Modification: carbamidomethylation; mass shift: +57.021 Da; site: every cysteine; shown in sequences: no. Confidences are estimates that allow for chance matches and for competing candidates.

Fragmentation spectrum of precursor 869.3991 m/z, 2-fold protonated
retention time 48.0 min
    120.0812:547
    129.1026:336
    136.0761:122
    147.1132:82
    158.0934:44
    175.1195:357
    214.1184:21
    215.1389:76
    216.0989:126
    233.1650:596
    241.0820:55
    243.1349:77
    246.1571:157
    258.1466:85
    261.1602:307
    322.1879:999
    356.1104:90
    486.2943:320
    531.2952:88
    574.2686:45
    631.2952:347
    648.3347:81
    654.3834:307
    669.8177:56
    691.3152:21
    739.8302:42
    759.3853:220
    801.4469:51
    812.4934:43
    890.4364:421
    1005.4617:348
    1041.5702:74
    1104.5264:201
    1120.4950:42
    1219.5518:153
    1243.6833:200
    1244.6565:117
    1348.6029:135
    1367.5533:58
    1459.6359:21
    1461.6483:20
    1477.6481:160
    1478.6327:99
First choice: FLEEDVDMKGHDFR - 99%
Modified residues: none
Molecular formula: C76H112N20O25S
Precursor error: +0.5 ppm
Matched intensity: 65%
Backbone bonds with an ion: 11 of 13
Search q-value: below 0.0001
Residues whose order the peaks leave open: F1-L2, H11-D12
Annotation: 120.0812 Imm-F; 158.0934 y1-NH3; 175.1195 y1; 215.1389 int LE-CO; 233.1650 a2; 243.1349 int LE; 261.1602 b2; 322.1879 y2; 574.2686 y4; 631.2952 y5; 759.3853 y6; 890.4364 y7; 1005.4617 y8; 1104.5264 y9; 1219.5518 y10; 1348.6029 y11; 1459.6359 y12-H2O; 1477.6481 y12

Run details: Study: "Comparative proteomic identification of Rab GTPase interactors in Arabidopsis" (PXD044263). Species of origin: Arabidopsis thaliana. Experimental condition: strain: Col-0; material: roots; treatment: naphthyl acetic acid; dose: 5 µM; time: 3 days after treatment (17 days growth); medium: 0.3x Murashige and Skoog, 1% sucrose, liquid; extract: anti-GFP co-immunoprecipitation of crosslinked microsomes. Peptides were produced with trypsin as the protease. Spectra from Q Exactive.